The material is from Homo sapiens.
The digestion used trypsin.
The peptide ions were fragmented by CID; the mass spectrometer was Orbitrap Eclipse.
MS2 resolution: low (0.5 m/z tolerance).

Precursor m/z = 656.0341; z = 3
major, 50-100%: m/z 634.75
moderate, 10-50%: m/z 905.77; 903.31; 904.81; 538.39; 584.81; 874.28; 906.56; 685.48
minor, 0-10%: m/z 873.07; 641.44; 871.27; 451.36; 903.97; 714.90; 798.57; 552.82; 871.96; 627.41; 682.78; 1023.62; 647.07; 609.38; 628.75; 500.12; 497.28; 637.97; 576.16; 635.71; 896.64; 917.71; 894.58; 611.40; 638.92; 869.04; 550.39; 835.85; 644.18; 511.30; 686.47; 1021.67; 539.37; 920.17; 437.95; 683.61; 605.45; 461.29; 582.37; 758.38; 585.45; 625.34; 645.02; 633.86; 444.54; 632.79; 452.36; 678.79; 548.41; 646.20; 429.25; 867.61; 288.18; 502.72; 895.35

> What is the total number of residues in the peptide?
Length: 11 residues.

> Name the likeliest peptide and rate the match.
[TMTpro]-RPMNAFM[Oxidation]IFSK[TMTpro]
Conf.: very strong, 98%
Alternatives: none

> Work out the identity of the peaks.
m/z 451.36: y1 +K[TMTpro]
m/z 538.39: y2 +S
m/z 685.48: y3 +F
m/z 798.57: y4 +I
m/z 584.81: b7^2
m/z 641.44: b8^2 +I
m/z 714.90: b9^2 +F
m/z 452.36: y1 M+1
m/z 539.37: y2 M+1
m/z 686.47: y3 M+1

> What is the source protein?
Protein capicua homolog (CIC, Q96RK0), residues 1111 to 1121.